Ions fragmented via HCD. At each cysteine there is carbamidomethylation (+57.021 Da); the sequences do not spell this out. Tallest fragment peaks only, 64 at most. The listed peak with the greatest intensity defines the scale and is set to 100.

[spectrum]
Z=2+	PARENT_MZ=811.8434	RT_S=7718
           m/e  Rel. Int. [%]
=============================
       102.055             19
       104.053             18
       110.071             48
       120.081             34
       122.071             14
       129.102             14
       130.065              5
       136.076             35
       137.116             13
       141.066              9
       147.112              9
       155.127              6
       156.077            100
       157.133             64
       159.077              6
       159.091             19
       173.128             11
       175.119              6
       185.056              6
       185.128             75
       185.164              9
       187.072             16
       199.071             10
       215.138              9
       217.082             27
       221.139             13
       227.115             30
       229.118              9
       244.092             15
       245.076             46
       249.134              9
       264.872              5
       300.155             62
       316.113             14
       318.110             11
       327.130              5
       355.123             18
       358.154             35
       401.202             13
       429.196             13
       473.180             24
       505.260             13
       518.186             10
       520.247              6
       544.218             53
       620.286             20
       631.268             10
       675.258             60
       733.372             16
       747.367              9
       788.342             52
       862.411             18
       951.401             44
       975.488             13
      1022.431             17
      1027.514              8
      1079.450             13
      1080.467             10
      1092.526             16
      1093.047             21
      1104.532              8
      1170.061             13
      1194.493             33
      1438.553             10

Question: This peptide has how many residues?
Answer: Peptide length = 15 residues.

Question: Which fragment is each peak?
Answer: y1 (156.08) | y2 (227.12) | y3 (358.15) | y4 (473.18) | y6 (675.26) | y7 (788.34) | y8 (951.40) | y9 (1022.43) | y11 (1194.49) | y13 (1438.55) | b2 (185.13) | b3 (300.16) | b4 (429.20) | b5 (544.22) | a2 (157.13) | a4 (401.20) | internal AD-CO (159.08) | internal AD (187.07) | internal DE-CO (217.08) | internal N(deam)GA (244.09) | internal DE (245.08) | internal ADE (316.11) | internal MAD (318.11) | imm(E) (102.06) | imm(M) (104.05) | imm(H) (110.07) | imm(Y) (136.08)

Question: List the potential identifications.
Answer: IADEN(deam)GAYLMADMAH (prob. 0.99)

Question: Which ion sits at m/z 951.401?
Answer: That's y8 at m/z 951.401, in other words the last 8 residues (YLMADMAH), charge 1+.

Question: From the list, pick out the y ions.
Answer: y1, y2, y3, y4, y6, y7, y8, y9, y11 and y13.